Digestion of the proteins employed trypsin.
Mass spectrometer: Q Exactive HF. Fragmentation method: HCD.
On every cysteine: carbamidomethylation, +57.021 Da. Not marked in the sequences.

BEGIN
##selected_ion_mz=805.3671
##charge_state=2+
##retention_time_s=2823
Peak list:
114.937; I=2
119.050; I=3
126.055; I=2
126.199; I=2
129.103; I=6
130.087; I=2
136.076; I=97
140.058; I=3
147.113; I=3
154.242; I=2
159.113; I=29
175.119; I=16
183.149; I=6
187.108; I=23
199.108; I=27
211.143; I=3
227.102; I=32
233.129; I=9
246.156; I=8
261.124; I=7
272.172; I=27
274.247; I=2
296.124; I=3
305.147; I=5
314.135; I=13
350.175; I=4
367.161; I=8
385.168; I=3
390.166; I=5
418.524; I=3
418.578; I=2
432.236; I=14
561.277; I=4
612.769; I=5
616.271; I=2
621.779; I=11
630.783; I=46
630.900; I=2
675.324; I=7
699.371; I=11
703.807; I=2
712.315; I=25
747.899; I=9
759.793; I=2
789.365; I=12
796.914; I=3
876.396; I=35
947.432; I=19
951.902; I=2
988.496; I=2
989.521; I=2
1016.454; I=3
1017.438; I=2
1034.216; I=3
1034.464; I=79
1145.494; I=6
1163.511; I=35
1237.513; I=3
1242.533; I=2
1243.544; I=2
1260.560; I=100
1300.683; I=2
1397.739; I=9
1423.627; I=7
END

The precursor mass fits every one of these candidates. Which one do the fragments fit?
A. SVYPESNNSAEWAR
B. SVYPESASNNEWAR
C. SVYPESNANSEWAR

Candidate B. Compare the matched b and y ions: 13 for A, 16 for B and 13 for C.

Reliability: very high
Fragment matches: 175.12 [y1+] | 246.16 [y2+] | 432.24 [y3+] | 561.28 [y4+] | 675.32 [y5+] | 789.37 [y6+] | 876.40 [y7+] | 947.43 [y8+] | 1034.46 [y9+] | 1163.51 [y10+] | 1260.56 [y11+] | 630.78 [y11++] | 1423.63 [y12+] | 712.32 [y12++] | 187.11 [b2+] | 350.18 [b3+] | 1016.45 [y9-H2O+] | 1017.44 [y9-NH3+] | 1145.49 [y10-H2O+] | 1243.54 [y11-NH3+] | 621.78 [y11-H2O++] | 703.81 [y12-NH3++] | 159.11 [a2+] | 199.11 [int PE-CO] | 227.10 [int PE] | 233.13 [int YP-CO] | 261.12 [int YP] | 296.12 [int PES-H2O] | 314.14 [int PES] | 390.17 [int YPE] | 136.08 [imm. Y]